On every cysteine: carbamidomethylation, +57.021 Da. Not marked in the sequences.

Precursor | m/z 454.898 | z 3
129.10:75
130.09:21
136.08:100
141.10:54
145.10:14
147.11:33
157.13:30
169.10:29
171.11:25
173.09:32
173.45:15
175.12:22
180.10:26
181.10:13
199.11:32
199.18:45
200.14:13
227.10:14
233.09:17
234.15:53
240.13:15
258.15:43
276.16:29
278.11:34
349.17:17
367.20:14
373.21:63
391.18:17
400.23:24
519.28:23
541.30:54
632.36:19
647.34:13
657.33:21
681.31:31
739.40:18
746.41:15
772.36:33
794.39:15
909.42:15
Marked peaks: 157.13 (a2) | 175.12 (y1) | 400.23 (y3)
Putative IDs:
  IAPTSHNNQPQR | 0.45
  DKEEIDIETAAK at M+1 | 0.10
  something else | 0.45
The fragments do not clearly separate these candidates.

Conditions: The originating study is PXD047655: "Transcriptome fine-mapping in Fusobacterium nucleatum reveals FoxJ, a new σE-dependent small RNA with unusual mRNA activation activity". Species sampled: Fusobacterium nucleatum subsp. nucleatum ATCC 23726. Recorded for this sample: strain: ATCC 23726; material: cells; genome: NZ_CP028109.1. Peptides were produced with trypsin as the protease. Tandem mass spectra were obtained on Orbitrap Fusion by means of HCD fragmentation.